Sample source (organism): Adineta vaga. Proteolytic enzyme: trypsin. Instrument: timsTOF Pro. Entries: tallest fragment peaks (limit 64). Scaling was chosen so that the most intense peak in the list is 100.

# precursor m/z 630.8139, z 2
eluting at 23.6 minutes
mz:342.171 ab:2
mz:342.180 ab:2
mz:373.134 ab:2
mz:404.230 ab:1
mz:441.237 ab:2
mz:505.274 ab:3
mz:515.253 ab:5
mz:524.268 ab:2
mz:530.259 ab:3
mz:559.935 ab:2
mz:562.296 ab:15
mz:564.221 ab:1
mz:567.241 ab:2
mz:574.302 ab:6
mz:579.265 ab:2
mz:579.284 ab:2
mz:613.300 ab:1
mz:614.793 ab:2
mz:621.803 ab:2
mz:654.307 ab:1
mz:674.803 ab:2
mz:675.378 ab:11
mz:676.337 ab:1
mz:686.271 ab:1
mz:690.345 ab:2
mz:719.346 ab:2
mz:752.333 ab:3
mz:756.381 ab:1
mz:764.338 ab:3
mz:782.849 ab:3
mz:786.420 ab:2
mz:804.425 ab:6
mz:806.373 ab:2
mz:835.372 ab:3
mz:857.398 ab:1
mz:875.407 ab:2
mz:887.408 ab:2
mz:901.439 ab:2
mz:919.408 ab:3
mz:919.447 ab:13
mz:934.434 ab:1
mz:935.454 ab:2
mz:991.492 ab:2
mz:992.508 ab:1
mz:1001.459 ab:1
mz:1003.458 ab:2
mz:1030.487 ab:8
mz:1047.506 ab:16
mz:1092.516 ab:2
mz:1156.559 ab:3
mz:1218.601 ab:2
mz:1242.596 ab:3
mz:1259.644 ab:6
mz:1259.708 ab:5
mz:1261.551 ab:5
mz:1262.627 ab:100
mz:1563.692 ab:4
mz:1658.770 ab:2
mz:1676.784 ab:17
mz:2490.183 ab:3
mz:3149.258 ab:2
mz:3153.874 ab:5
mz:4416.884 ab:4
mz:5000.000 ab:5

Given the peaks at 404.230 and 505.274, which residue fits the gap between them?
With a residue mass of 101.048, threonine (T) matches the gap of 101.044.

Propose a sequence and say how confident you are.
NVQDELGTTQR
P(correct): 99%

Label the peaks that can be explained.
342.18,b3
373.13,QDE internal
404.23,y3
505.27,y4
515.25,y9-H2O++
562.30,y5
621.80,precursor-H2O++
675.38,y6
786.42,y7-H2O
804.43,y7
857.40,b8
901.44,y8-H2O
919.45,y8
1030.49,y9-NH3
1047.51,y9

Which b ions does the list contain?
b3 and b8.

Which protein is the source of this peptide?
Coiled-coil domain-containing protein 39 (JYZ213_LOCUS16184, A0A819BQK0, Adineta steineri), residues 63 to 73; it is shared, with other genes numbering 4.